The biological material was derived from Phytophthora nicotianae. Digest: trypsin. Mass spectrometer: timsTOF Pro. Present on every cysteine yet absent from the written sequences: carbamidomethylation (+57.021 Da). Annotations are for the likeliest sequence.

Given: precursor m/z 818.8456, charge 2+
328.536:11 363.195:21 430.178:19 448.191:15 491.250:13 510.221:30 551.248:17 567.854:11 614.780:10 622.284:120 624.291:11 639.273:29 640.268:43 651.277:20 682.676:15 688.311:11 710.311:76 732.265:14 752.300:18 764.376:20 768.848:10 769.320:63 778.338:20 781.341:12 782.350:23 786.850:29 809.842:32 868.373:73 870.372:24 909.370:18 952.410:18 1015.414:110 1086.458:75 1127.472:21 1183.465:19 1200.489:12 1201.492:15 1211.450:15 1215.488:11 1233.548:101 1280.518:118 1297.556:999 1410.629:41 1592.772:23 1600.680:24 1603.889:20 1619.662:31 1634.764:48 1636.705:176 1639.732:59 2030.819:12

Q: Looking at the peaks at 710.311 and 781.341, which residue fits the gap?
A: Peak-to-peak difference 71.030; matches alanine (A), residue mass 71.037.

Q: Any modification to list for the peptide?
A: Yes, the peptide is modified: cyclisation to pyroglutamate on the N-terminus, oxidation on M7 and oxidation on M12.

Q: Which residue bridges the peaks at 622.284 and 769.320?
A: The gap amounts to 147.036; the matching residue is methionine (M) with oxidation at residue mass 147.035.

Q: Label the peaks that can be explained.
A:
430.18: internal PNAM[+15.9949]
510.22: y4
551.25: b5
622.28: b6
639.27: y5
640.27: y12-H2O(2+)
710.31: y6
752.30: b7-NH3
769.32: b7
781.34: y7
786.85: prec-CH4SO(2+)
809.84: prec-H2O(2+)
868.37: y8
909.37: b9-H2O
1015.41: y9
1086.46: y10
1127.47: b11
1183.47: y11-NH3
1200.49: y11
1201.49: y11 isotope
1233.55: y12-CH4SO
1280.52: y12-NH3
1297.56: y12
1410.63: y13

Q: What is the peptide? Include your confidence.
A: [-17.0265]-QDLPNAM[+15.9949]SAAEM[+15.9949]TDK
Match confidence: almost certain

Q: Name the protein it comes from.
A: ADP-ribosylation factor (AM587_10016134, A0A0W8BJK9), residues 128 to 142; it is shared, with other genes numbering 3.

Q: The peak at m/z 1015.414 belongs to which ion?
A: m/z 1015.414 is due to y9, that is, the last 9 residues (MSAAEMTDK), charge 1+.

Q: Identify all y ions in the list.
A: y4, y5, y6, y7, y8, y9, y10, y11, y12 and y13.